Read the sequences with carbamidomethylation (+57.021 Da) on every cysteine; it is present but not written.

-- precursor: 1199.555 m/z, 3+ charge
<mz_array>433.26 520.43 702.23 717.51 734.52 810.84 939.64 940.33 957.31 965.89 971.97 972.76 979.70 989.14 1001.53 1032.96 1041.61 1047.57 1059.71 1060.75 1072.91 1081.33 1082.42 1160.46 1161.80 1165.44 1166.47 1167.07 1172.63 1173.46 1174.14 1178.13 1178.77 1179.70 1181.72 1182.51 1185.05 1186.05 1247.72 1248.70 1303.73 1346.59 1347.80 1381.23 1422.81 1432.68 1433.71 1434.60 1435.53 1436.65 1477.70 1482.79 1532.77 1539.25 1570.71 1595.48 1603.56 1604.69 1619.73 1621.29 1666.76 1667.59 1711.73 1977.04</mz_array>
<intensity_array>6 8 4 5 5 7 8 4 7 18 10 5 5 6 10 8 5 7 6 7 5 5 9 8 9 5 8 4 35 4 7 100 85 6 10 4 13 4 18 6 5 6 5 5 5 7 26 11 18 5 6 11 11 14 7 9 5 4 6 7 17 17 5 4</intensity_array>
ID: TLLEGEESRM(ox)SGECAPN(deam)VSVSVSTSHTTISGGGSR
Reliability: 85%
Modifications: oxidation on M10 and deamidation on N17
Elemental formula: C143H238N44O60S2
Theoretical neutral mass: 3595.6366 Da
Cleavages seen: 17 of 34
Protein match: Keratin, type II cytoskeletal 1 (KRT1, P04264)
Protein positions: 484-518
Precursor neutral mass: 3595.643 Da
Assigned peaks: 433.26 y5, 520.43 y6, 734.52 y8, 965.89 y20++, 1001.53 y21++, 1032.96 b19++, 1047.57 y31+++, 1059.71 y11, 1082.42 b20++, 1160.46 y12, 1247.72 y13, 1248.70 y13 13C, 1346.59 y14, 1433.71 y15, 1434.60 y15 13C, 1435.53 b13, 1436.65 b13 13C, 1477.70 y29++, 1482.79 b28++, 1532.77 y16, 1539.25 b29++, 1570.71 y31++, 1595.48 b14, 1619.73 y17, 1666.76 b15, 1667.59 b15 13C, 1711.73 b34++

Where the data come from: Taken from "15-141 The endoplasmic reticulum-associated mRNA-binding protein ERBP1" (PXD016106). This sample is of Trypanosoma brucei origin. Experimental condition: material: bloodstream-form cells, affinity-purified protein complexes; extract: tandem affinity purification eluate. The sample was digested using trypsin. The instrument was LTQ Orbitrap, and the fragmentation method was CID. MS2 resolution: low (0.5 m/z tolerance).